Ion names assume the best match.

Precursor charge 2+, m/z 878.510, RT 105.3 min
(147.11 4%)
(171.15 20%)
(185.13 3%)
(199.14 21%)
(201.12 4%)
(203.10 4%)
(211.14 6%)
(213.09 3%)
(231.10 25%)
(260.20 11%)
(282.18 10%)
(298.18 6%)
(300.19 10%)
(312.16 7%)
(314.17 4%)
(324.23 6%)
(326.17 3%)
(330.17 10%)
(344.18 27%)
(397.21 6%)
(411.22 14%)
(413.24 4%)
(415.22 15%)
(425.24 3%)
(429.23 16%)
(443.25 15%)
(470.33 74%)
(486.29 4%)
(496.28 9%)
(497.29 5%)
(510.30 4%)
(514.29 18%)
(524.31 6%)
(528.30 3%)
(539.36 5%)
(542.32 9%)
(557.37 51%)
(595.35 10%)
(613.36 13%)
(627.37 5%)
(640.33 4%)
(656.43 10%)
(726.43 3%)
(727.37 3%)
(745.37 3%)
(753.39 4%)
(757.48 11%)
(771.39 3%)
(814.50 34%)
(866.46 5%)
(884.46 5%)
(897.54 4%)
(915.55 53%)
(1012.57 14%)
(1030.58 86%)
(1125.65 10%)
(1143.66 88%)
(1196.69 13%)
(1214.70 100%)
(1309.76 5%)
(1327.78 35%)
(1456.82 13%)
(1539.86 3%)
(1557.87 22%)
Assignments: [(147.11, "y1"), (171.15, "a2"), (185.13, "internal LA"), (199.14, "b2"), (201.12, "internal VT"), (203.10, "internal TE-CO"), (211.14, "internal PL"), (213.09, "internal TE-H2O"), (231.10, "internal TE"), (260.20, "y2"), (282.18, "b3-H2O"), (298.18, "internal SPL"), (300.19, "b3"), (312.16, "internal VTE-H2O"), (314.17, "internal ELA"), (324.23, "internal PLL"), (326.17, "internal TEL-H2O"), (330.17, "internal VTE"), (344.18, "internal TEL"), (411.22, "b4-H2O"), (413.24, "internal LALD"), (415.22, "internal TELA"), (429.23, "b4"), (443.25, "internal VTEL"), (470.33, "y4"), (524.31, "b5-H2O"), (539.36, "y5-H2O"), (542.32, "b5"), (557.37, "y5"), (595.35, "b6-H2O"), (613.36, "b6"), (656.43, "y6"), (726.43, "b7"), (757.48, "y7"), (814.50, "y8"), (897.54, "y9-H2O"), (915.55, "y9"), (1012.57, "y10-H2O"), (1030.58, "y10"), (1125.65, "y11-H2O"), (1143.66, "y11"), (1196.69, "y12-H2O"), (1214.70, "y12"), (1327.78, "y13"), (1456.82, "y14"), (1539.86, "y15-H2O"), (1557.87, "y15")]
Interpretation: VVTELALDTGTVSPLLK (99%)
Modified residues: none
Molecular formula: C79H138N18O26
Monoisotopic mass: 1755.0030 Da
Intensity explained: 91%
Measured neutral mass: 1755.005 Da
Order not fixed by the main ion series: P14-L15

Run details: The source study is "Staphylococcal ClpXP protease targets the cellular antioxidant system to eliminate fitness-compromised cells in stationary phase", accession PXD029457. Taxonomy: Staphylococcus aureus. The proteins had been digested by trypsin. MS used: Orbitrap Fusion Lumos.